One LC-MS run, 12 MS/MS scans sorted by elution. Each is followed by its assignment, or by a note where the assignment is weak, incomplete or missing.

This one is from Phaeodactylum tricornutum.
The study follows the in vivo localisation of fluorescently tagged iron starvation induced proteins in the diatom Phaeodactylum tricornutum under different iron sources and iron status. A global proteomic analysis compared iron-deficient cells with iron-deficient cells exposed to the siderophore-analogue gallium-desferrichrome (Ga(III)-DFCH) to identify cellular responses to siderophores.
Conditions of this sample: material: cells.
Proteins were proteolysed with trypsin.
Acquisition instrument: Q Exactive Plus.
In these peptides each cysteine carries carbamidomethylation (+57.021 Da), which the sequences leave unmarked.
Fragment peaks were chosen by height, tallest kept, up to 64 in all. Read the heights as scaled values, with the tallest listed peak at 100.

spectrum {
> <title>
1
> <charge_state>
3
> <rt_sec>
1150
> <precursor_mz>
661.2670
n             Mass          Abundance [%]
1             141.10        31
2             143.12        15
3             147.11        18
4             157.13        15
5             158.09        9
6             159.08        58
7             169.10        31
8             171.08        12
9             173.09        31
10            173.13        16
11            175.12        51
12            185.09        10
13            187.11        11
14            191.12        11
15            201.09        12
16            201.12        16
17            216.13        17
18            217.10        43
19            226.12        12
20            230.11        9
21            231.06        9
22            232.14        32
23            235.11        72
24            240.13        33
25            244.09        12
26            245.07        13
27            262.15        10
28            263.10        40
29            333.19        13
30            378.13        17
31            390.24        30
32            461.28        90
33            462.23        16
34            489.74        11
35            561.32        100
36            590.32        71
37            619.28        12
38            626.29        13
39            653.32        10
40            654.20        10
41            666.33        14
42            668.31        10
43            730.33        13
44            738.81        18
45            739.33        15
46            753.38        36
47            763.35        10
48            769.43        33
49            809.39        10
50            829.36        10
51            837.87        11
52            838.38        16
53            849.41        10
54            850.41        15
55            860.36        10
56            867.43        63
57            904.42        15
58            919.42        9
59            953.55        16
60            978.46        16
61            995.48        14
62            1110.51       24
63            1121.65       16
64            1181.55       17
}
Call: no peptide assigned

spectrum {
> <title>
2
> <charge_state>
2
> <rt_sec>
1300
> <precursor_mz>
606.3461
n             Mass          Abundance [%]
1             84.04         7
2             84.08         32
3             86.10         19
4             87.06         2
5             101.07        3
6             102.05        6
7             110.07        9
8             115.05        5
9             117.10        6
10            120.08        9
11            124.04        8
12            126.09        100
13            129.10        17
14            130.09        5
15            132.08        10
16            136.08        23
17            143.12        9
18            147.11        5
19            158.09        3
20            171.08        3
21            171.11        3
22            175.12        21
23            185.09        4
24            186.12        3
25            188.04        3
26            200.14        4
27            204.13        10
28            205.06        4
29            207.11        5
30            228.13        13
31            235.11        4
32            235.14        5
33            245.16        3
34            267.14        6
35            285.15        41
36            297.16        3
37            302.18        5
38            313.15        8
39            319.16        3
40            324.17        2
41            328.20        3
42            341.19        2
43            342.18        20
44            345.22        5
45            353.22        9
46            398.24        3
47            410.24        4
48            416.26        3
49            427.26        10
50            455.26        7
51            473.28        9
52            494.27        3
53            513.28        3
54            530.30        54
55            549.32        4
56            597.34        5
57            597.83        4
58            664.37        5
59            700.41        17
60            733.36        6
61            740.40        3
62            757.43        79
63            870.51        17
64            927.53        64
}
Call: no confident match

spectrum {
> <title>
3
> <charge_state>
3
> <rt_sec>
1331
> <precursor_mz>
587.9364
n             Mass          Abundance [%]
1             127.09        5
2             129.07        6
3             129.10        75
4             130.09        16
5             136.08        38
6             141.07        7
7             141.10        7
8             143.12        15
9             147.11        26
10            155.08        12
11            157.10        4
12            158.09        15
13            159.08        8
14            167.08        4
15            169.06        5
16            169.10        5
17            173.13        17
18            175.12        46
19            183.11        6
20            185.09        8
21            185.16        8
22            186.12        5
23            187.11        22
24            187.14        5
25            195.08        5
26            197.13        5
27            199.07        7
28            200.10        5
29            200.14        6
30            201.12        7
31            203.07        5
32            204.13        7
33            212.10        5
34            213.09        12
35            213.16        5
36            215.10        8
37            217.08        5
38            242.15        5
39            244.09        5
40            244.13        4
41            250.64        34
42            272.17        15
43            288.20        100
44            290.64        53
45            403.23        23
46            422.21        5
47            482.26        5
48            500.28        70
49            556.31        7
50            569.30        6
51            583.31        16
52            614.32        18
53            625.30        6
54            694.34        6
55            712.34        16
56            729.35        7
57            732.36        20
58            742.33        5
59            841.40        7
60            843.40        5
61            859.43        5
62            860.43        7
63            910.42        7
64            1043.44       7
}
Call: AQESDTTEVDWPDLR - 0.80 / something else - 0.20
Peak annotations: 175.12 y1; 288.20 y2; 403.23 y3; 500.28 y4; 250.64 y4 2+; 200.10 b2; 158.09 y1-NH3

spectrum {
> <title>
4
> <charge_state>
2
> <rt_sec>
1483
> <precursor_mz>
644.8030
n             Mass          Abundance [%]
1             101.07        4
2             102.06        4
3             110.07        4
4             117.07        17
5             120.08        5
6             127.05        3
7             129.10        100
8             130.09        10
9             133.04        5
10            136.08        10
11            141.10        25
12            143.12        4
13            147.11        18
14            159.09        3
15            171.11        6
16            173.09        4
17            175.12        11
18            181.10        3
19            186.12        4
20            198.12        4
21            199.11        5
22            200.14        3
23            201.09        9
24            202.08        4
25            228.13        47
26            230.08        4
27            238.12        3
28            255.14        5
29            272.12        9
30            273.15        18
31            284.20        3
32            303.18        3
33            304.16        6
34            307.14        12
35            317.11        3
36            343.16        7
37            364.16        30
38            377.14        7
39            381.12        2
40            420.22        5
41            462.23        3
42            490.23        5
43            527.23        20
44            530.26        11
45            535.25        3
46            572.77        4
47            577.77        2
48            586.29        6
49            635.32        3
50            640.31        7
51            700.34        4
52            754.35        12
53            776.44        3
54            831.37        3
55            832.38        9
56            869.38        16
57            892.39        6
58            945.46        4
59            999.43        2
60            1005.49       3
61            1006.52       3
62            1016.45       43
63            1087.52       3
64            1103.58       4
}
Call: none found
A peptide near this m/z would explain some peaks: AEAAIMNPGEQR (2+, m/z 643.81): 175.12 y1; 201.09 b2; 272.12 b3; 303.18 y2; 343.16 b4; 586.29 y5; 700.34 y6; 831.37 y7

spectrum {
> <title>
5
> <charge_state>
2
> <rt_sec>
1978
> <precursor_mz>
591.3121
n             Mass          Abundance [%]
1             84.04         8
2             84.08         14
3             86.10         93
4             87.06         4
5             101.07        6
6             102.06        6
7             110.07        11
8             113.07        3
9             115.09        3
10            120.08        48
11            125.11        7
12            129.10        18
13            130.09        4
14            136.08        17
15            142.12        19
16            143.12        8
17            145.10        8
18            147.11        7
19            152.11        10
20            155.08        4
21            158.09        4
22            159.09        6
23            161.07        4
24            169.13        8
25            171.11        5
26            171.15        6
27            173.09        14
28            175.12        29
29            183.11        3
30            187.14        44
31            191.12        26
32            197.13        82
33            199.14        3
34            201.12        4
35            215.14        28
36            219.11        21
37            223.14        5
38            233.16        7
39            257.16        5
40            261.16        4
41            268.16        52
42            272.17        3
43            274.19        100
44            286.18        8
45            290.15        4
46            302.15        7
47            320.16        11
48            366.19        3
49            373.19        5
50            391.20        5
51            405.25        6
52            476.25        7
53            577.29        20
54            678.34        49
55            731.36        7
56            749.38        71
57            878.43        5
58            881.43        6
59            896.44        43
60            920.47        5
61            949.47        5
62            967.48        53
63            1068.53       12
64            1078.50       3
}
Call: unassigned

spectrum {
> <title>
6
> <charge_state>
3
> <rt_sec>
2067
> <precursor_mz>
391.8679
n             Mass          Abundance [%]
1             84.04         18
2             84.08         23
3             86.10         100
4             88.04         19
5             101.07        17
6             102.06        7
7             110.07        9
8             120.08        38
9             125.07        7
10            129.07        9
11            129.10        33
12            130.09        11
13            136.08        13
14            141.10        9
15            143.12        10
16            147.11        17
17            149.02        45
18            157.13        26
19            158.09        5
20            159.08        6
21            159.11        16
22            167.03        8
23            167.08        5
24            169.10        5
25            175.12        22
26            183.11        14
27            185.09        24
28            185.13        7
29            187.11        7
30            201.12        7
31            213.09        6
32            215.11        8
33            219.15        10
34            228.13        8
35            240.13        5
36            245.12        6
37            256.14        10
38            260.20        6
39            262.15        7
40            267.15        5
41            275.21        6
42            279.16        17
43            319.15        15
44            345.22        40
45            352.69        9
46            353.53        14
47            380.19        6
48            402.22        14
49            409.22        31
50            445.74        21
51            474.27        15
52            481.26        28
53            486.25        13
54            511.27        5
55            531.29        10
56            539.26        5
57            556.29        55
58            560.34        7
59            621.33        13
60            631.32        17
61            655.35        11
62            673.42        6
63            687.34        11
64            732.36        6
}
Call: no peptide assigned

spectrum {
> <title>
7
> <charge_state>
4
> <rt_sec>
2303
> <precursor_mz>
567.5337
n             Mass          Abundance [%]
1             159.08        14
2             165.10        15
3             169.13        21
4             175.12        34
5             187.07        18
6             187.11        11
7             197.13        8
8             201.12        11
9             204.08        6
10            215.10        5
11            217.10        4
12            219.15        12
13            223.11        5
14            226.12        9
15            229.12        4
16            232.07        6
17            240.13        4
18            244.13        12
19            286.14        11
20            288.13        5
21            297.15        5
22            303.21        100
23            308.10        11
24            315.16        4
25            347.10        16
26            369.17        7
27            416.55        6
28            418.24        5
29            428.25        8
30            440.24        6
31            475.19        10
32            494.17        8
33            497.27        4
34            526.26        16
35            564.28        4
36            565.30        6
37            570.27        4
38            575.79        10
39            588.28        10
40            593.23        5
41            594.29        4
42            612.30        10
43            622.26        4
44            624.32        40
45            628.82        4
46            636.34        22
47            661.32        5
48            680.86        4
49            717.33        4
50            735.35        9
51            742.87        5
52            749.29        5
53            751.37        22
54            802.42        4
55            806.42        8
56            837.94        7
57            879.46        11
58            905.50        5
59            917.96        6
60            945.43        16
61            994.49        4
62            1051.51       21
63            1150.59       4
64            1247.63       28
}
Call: no reliable match

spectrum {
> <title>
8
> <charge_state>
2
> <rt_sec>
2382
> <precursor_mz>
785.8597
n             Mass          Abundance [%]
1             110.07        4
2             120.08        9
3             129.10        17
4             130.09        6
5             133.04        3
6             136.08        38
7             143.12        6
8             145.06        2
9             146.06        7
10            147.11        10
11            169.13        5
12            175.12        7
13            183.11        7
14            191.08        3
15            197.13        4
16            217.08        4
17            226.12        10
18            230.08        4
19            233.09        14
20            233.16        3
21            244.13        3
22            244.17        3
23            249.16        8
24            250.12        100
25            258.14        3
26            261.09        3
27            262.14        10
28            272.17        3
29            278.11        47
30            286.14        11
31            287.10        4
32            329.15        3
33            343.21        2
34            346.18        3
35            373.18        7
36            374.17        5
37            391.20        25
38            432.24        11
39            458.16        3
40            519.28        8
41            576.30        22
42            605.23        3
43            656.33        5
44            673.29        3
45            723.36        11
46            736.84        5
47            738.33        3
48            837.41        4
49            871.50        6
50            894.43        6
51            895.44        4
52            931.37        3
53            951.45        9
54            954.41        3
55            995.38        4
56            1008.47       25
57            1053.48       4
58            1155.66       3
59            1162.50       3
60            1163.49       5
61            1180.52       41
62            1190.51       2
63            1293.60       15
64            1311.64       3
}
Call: unknown

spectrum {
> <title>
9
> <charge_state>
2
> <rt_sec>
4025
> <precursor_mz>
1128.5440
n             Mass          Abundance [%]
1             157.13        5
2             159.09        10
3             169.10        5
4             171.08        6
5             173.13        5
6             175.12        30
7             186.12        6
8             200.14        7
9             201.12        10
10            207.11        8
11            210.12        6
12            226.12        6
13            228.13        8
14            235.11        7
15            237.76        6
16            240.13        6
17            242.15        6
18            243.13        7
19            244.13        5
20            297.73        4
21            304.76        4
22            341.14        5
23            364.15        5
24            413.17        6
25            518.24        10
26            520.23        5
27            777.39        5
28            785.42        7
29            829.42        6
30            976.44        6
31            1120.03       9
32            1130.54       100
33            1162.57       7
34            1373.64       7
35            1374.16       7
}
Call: unidentified

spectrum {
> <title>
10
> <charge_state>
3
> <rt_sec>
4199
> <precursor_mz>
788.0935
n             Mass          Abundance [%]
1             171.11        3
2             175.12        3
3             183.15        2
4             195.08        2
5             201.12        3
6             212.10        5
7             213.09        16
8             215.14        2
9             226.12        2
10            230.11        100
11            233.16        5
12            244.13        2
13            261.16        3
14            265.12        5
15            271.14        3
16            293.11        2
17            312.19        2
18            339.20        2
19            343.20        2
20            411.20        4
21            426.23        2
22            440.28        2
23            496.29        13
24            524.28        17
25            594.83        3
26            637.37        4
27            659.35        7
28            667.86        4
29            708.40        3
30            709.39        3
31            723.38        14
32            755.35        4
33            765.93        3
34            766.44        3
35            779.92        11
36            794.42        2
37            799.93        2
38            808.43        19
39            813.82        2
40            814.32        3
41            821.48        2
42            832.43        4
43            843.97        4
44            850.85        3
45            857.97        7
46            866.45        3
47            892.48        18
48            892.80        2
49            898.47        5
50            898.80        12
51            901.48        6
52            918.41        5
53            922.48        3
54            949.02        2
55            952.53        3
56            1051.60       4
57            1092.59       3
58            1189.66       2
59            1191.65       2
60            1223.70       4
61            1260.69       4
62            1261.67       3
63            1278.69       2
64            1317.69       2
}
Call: none found

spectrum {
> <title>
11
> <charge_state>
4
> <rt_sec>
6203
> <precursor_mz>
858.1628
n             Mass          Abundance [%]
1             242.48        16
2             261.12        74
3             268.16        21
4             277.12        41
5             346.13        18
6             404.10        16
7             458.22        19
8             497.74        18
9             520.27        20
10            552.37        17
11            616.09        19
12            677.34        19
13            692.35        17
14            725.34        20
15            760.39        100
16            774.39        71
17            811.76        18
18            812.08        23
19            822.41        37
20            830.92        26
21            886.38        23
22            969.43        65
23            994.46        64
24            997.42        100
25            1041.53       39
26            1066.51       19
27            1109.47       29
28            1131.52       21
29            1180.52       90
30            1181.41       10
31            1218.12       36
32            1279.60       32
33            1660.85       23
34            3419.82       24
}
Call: not identified

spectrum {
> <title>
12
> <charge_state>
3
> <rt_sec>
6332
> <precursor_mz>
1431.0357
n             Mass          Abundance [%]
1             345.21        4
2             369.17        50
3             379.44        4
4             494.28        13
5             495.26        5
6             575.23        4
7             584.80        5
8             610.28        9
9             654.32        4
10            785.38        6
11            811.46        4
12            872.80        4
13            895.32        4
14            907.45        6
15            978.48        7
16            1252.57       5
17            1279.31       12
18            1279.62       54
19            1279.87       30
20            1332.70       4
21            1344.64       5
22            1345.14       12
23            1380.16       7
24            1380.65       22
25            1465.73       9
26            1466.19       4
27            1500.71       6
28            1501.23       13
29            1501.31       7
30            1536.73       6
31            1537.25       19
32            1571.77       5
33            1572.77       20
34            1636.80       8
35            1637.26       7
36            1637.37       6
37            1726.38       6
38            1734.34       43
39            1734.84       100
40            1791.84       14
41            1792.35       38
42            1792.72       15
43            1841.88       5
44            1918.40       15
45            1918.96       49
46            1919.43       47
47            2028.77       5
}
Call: none found